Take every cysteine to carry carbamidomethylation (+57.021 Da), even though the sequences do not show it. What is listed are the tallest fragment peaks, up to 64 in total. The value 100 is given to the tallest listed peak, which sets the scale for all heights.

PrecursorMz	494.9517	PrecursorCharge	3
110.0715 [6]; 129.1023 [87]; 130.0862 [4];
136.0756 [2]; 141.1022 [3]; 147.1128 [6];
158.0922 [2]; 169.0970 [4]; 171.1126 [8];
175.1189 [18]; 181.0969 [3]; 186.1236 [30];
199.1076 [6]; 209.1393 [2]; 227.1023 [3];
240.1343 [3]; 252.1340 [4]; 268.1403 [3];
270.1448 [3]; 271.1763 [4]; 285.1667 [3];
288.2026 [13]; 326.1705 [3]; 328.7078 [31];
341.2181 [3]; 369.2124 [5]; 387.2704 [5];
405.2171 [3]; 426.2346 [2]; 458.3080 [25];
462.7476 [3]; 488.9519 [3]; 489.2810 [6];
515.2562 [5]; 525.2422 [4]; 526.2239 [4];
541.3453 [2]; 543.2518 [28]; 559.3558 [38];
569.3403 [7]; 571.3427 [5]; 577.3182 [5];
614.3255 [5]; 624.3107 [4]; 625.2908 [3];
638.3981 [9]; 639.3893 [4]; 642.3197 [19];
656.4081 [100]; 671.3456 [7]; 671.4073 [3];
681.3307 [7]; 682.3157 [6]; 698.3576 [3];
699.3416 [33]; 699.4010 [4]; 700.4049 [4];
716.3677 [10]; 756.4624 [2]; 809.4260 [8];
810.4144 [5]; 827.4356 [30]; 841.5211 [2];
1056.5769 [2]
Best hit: QREEVGKPTAVIR
Probability: 99%
Monoisotopic mass: 1481.8314 Da; Precursor error: +1.2 ppm; Matched intensity: 73%; Backbone bonds with an ion: 10 of 12; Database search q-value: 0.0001; Protein match: Dihydropyrimidinase (DPYS, A0A671VFD2); Location: 474-486; Precursor neutral mass: 1481.833 Da
Annotated peaks:
y1-17 158.0922
internal AV 171.1126
y1 175.1189
internal PT-18 181.0969
internal GK 186.1236
internal PT 199.1076
internal PTA-18 252.1340
b2-17 268.1403
internal PTA 270.1448
y2-17 271.1763
b2 285.1667
y2 288.2026
y6^2 328.7078
internal PTAV 369.2124
y3 387.2704
b7-18^2 405.2171
y4 458.3080
b8^2 462.7476
precursor-18^3 488.9519
a4 515.2562
b4-18 525.2422
b4-17 526.2239
y5-18 541.3453
b4 543.2518
y5 559.3558
a5 614.3255
b5-18 624.3107
b5-17 625.2908
y6-18 638.3981
b5 642.3197
y6 656.4081
a6 671.3456
b6-18 681.3307
b6-17 682.3157
b6 699.3416
b7-18 809.4260
b7-17 810.4144
b7 827.4356
y8 841.5211

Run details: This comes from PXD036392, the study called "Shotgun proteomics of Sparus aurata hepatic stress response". Sampled organism(s): Sparus aurata. Sample conditions: material: liver; trial: overcrowding; time: 54 days. Protein digestion was performed with trypsin. The instrument used was Q Exactive.